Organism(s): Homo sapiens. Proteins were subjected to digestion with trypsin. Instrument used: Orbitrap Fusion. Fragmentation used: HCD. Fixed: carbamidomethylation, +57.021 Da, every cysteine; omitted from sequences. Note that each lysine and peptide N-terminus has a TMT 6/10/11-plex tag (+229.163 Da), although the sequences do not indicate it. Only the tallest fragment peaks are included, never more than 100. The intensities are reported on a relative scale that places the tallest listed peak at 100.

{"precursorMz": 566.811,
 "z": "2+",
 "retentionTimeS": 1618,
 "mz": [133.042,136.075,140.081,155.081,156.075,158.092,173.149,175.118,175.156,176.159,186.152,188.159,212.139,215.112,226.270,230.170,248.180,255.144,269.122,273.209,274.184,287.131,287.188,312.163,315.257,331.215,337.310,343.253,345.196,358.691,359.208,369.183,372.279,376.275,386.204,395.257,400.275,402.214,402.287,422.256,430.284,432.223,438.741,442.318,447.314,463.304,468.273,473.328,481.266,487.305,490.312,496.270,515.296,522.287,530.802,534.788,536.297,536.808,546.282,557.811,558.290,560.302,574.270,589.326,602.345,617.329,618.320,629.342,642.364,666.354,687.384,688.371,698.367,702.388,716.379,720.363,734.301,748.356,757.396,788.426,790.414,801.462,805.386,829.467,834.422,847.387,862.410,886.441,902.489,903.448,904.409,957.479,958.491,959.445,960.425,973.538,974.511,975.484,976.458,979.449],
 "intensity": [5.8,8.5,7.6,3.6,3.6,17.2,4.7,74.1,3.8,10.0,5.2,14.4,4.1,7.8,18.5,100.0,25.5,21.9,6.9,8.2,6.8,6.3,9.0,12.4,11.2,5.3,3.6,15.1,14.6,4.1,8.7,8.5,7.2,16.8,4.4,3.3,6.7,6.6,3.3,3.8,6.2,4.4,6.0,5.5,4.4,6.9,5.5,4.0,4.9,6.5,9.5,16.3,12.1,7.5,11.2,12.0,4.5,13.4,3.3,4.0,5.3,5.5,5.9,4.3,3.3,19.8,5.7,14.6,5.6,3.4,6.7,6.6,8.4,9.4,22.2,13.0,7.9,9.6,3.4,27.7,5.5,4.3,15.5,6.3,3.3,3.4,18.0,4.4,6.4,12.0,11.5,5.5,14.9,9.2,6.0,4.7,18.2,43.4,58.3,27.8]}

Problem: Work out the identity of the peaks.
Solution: 158.092 is y1-NH3, 175.118 is y1, 230.170 is whole tag, 287.131 is y2-NH3, 345.196 is b1, 386.204 is y7-NH3++, 402.214 is b2, 487.305 is a3, 515.296 is b3, 557.811 is parent-H2O++, 558.290 is parent-NH3++, 618.320 is y5, 629.342 is b4, 698.367 is b5-H2O, 716.379 is b5, 788.426 is y7, 801.462 is a6, 829.467 is b6, 958.491 is b7

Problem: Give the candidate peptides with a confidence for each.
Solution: DGINSLER
Match probability: 98%
Alternative assignments: n/a

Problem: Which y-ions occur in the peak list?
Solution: y1, y5 and y7.

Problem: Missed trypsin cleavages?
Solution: It has none.